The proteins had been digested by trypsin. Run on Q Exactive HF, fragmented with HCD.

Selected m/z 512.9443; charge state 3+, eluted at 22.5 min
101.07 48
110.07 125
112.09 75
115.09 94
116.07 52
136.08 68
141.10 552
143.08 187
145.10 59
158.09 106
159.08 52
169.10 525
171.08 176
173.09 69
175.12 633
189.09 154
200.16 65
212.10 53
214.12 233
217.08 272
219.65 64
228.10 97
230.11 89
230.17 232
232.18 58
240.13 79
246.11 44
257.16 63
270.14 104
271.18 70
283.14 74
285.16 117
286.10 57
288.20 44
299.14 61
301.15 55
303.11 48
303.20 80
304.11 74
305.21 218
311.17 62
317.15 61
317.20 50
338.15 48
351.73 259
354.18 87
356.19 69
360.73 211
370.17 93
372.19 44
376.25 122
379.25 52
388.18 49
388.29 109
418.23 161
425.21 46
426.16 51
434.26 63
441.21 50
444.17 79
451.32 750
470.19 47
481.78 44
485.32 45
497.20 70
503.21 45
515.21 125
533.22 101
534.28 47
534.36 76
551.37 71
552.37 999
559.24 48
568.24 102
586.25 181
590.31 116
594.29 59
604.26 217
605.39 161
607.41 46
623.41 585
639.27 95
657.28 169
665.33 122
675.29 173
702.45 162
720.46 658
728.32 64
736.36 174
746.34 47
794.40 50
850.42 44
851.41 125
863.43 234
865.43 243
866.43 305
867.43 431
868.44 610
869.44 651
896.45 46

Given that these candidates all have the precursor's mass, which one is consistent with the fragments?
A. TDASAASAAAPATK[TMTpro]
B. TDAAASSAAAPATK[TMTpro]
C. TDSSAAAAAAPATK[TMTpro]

Answer: C

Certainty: 99%
Fragment ions: 451.32 (y1); 552.37 (y2); 623.41 (y3); 720.46 (y4); 360.73 (y4²⁺); 217.08 (b2); 304.11 (b3); 533.22 (b6); 604.26 (b7); 675.29 (b8); 746.34 (b9); 534.36 (y2-H2O); 605.39 (y3-H2O); 303.20 (y3-H2O²⁺); 702.45 (y4-H2O); 351.73 (y4-H2O²⁺); 286.10 (b3-H2O); 444.17 (b5-H2O); 515.21 (b6-H2O); 586.25 (b7-H2O); 657.28 (b8-H2O); 728.32 (b9-H2O); 189.09 (a2); 212.10 (internal-SAA-H2O); 214.12 (internal-AAA); 228.10 (internal-SSA-H2O); 230.11 (internal-SAA); 240.13 (internal-AAP); 246.11 (internal-SSA); 270.14 (internal-PAT); 285.16 (internal-AAAA); 301.15 (internal-SAAA); 311.17 (internal-AAAP); 317.15 (internal-SSAA); 305.21 (whole tag)